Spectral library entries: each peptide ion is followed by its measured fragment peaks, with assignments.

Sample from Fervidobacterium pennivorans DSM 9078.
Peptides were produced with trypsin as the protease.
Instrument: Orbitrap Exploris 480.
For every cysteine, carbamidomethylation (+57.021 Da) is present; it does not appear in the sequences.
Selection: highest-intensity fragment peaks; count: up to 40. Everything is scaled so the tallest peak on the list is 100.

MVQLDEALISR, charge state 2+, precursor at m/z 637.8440
120.081/42, 129.102/64, 136.075/79, 147.112/22, 158.100/28
173.128/14 (int. IS-28), 175.119/38 (y(1)), 187.144/23, 197.128/13, 201.123/24 (int. IS)
203.121/100 (a(2)), 215.138/17, 217.137/17, 218.149/14, 226.543/24
228.134/20 (int. VQ), 231.116/28 (b(2)), 239.114/14, 242.113/15, 245.130/15
262.151/21 (y(2)), 267.108/25, 313.187/12, 359.173/26 (b(3)), 375.234/16 (y(3))
488.323/13 (y(4)), 513.782/29 (y(9)-18^2), 559.356/25 (y(5)), 623.313/15, 688.399/38 (y(6))
734.346/12, 802.429/19, 803.424/82 (y(7)), 899.440/13, 915.514/23
916.509/95 (y(8)), 1008.536/30, 1027.539/26 (y(9)-17), 1044.566/66 (y(9)), 1137.576/18
Estimated confidence: confident

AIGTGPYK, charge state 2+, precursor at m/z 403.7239
120.081/7, 129.102/36 (y(1)-18), 130.086/6 (y(1)-17), 136.076/19 (imm(Y)), 147.113/11 (y(1))
155.081/3 (int. GP), 157.133/100 (a(2)), 158.092/6, 175.119/37, 185.128/16 (b(2))
185.164/3, 226.536/4, 226.568/4, 230.076/3, 233.128/3 (int. PY-28)
247.108/5, 258.152/3, 261.122/3 (int. PY), 265.119/6, 273.119/5
290.147/3, 304.162/6, 387.161/11, 407.228/8 (y(3)), 436.755/3
458.203/3, 464.250/13 (y(4)), 486.779/3, 487.284/7, 522.804/3
557.304/3, 565.298/5 (y(5)), 565.816/4, 566.307/9, 566.822/6
604.310/8 (y(6)-18), 622.319/55 (y(6)), 624.312/3, 679.336/5, 735.388/3
Estimated confidence: confident

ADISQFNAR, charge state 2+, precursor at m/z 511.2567
129.066/11, 129.102/58, 130.086/12, 136.076/14, 141.066/7
143.082/7, 147.113/20, 159.076/7 (a(2)), 175.119/8 (y(1)), 185.165/7
187.071/9 (b(2)), 197.128/39, 201.123/19, 215.139/100, 225.122/9
226.542/11, 229.118/23, 242.186/15, 243.134/18, 257.198/5
275.208/30, 293.113/7, 324.191/12, 360.198/6 (y(3)), 388.291/12
390.236/11, 392.182/22, 453.234/7, 502.295/13, 505.264/6
507.267/20 (y(4)), 551.355/30, 618.301/5 (y(5)-17), 635.326/18 (y(5)), 662.386/10
680.398/42, 705.339/7, 722.357/60 (y(6)), 779.465/58, 835.440/12 (y(7))
Estimated confidence: confident